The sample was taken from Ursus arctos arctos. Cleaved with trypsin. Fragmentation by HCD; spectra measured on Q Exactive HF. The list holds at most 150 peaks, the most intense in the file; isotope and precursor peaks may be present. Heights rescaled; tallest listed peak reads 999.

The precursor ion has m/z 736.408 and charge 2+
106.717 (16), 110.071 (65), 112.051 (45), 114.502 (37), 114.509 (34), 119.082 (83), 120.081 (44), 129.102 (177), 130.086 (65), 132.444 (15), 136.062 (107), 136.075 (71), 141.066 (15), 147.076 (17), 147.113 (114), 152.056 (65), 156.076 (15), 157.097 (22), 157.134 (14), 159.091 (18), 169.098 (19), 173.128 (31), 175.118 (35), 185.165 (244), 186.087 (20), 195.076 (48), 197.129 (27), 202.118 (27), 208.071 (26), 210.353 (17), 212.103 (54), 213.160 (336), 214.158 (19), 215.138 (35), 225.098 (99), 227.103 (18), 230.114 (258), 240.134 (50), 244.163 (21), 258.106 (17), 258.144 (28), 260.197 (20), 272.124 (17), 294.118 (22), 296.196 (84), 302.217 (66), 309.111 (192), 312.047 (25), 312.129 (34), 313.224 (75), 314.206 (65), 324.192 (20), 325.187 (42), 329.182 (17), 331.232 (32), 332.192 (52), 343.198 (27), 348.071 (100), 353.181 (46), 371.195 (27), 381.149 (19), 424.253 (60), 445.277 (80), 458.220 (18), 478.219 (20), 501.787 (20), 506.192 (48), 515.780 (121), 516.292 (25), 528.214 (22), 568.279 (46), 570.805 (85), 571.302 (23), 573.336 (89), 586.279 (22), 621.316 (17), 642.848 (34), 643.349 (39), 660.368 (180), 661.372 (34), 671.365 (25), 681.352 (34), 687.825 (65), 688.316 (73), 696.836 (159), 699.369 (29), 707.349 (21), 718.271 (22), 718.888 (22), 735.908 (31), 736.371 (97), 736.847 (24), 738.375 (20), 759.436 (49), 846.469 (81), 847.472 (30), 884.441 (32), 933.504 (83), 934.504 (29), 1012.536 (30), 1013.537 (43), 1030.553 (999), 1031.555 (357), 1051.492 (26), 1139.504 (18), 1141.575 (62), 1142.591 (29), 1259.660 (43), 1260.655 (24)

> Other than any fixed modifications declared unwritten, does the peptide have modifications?
No.

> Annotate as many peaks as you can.
y1 = 147.113, y3 = 332.192, y4 = 445.277, y6 = 573.336, y7 = 660.368, y8 = 759.436, y9 = 846.469, y10 = 933.504, y11 = 1030.553, y11^2+ = 515.780, y13 = 1259.660, b2 = 213.160, b3 = 314.206, y1-H2O = 129.102, y1-NH3 = 130.086, y2-NH3 = 258.144, y11-H2O = 1012.536, y12-NH3 = 1141.575, y12-H2O^2+ = 570.805, b3-H2O = 296.196, b4-H2O = 424.253, a2 = 185.165, GQ internal = 186.087, LT-H2O internal = 197.129, TQ-CO internal = 202.118, TQ-H2O internal = 212.103, LT internal = 215.138, TQ internal = 230.114, PSS internal = 272.124, LTQ-H2O internal = 325.187, SGAL internal = 329.182, LTQ internal = 343.198, PSSV internal = 371.195, y12-H2O^2+ isotope = 571.302, y7 isotope = 661.372, y9 isotope = 847.472, y10 isotope = 934.504, y11 isotope = 1031.555, y13 isotope = 1260.655

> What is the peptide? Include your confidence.
VLTQPSSVSGALGQK
Estimated confidence: secure

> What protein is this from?
Ig-like domain-containing protein (A0A452QF72, Ursus americanus), residues 3 to 17 (not unique: other genes encoding it, 4).